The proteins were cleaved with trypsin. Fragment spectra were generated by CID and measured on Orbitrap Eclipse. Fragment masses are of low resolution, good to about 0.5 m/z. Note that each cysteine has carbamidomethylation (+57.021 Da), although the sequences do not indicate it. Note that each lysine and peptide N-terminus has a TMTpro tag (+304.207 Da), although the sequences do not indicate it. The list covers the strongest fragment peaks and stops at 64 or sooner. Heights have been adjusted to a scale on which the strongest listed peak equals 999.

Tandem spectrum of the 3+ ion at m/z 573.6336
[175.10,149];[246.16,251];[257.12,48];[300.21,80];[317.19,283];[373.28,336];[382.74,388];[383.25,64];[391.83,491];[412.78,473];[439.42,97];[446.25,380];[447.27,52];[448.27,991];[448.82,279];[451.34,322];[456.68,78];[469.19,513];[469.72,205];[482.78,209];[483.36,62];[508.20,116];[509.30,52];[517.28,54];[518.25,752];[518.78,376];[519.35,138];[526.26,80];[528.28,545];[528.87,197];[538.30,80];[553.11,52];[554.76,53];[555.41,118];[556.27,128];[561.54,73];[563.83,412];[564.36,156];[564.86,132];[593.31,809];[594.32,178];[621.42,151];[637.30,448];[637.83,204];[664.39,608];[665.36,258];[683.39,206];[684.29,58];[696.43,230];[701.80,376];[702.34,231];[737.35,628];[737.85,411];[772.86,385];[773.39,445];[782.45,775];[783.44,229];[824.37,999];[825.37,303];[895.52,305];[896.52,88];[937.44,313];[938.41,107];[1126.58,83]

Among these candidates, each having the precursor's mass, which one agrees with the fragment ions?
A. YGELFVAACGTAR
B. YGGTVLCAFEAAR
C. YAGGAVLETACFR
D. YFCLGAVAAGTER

Answer: B
b and y ions that find a matching peak: 3 for A, 15 for B, 6 for C and 2 for D.

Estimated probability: 99%
Peak annotations: y7 824.37 | b6++ 448.27 | y5 593.31 | b5 782.45 | b11++ 737.35 | y6 664.39 | b7++ 528.28 | y8++ 469.19 | y7++ 412.78 | b9++ 637.30 | b12++ 773.39 | b8++ 563.83 | y4 446.25 | y9++ 518.78 | b10++ 701.80 | y8 937.44 | b6 895.52 | y7 M+1 825.37 | y3 317.19 | y2 246.16 | b5 M+1 783.44 | b4 683.39 | y5 M+1 594.32 | y1 175.10 | y8 M+1 938.41 | b6-H2O++ 439.42 | b6 M+1 896.52 | b8 1126.58 | y3-NH3 300.21 | b4 M+1 684.29 | b8-H2O++ 554.76 | y4 M+1 447.27